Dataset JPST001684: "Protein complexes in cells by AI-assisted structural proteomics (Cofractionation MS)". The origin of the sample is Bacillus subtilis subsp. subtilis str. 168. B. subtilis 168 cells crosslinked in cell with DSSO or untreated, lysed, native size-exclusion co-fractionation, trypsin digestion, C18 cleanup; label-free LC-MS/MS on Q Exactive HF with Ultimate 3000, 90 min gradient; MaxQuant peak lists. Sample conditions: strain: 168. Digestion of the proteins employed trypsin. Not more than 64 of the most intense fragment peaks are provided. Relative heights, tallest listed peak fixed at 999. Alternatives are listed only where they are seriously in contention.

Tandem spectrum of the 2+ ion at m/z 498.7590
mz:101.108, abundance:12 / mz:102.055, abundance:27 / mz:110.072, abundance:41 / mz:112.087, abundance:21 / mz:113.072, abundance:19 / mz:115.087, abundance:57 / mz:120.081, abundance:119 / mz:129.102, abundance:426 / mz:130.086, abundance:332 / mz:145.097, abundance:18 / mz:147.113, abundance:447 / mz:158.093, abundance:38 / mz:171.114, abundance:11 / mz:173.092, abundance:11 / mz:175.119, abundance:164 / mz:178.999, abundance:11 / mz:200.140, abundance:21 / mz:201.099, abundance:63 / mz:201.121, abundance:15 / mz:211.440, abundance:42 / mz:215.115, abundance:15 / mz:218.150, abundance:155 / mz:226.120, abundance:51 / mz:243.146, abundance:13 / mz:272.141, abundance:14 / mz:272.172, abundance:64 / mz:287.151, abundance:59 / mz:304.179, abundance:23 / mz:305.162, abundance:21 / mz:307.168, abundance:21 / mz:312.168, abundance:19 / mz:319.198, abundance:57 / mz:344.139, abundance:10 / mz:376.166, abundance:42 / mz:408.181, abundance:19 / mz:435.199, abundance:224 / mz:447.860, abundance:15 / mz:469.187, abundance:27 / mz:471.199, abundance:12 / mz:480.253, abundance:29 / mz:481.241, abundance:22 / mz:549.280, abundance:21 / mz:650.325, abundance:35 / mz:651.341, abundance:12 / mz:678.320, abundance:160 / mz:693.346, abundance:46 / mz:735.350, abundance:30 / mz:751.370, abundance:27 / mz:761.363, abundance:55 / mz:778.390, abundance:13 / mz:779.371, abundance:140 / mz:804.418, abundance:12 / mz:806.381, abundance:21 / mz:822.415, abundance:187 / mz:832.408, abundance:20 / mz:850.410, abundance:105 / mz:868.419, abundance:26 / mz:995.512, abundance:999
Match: FRTGSETAK, 99%
Calculated monoisotopic mass: 995.5036 Da
Explained intensity: 53%
Bonds covered: 5 of 8
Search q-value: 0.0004
Observed mass: 995.503 Da
Residues whose order the peaks leave open: F1-R2, T3-S5
Labelled peaks: 147.113 y1, 129.102 y1-H2O, 130.086 y1-NH3, 822.415 a8, 678.320 b6, 218.150 y2, 779.371 b7, 120.081 imm. F, 850.410 b8, 287.151 b2-NH3, 319.198 y3, 761.363 b7-H2O, 693.346 y7, 650.325 a6, 102.055 imm. E, 304.179 b2, 112.087 imm. R-NH3, 200.140 y2-H2O, 549.280 b5, 832.408 b8-H2O, 201.121 y2-NH3, 101.108 imm. K